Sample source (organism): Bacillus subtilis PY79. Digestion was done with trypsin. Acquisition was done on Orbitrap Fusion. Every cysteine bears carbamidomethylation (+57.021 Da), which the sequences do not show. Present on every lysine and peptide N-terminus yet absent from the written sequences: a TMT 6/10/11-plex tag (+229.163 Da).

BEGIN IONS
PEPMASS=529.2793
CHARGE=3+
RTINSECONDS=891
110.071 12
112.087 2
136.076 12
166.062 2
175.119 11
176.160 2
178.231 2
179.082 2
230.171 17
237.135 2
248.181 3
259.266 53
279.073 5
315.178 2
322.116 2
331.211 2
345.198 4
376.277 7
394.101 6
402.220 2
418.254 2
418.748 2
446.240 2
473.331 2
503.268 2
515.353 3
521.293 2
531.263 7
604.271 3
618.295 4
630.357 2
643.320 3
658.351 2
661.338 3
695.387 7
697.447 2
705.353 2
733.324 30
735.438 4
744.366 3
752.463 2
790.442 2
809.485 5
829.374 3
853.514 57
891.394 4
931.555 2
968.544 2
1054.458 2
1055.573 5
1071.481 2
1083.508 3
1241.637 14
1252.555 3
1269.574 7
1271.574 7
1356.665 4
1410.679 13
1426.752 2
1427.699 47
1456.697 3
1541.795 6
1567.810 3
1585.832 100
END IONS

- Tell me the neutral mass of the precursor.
  That works out to 1584.816 Da: (m/z − 1.00728) × 3.

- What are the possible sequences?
  - DGESDTGYKR [very strong, 99%]

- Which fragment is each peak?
    175.119 y(1) +R
  752.463 y(4) +GYK
  853.514 y(5) +T
  968.544 y(6) +D
  1055.573 y(7) +S
  1241.637 y(9) +GE
  345.198 b(1) +D
  402.220 b(2) +G
  531.263 b(3) +E
  618.295 b(4) +S
  733.324 b(5) +D
  891.394 b(7) +TG
  1054.458 b(8) +Y
  515.353 y(2)-NH3
  735.438 y(4)-NH3
  418.254 y(5)-H2O++
  418.748 y(5)-NH3++
  503.268 a(3)
  1585.832 prec
  112.087 imm(R-NH3)
  136.076 imm(Y)
  230.171 intact tag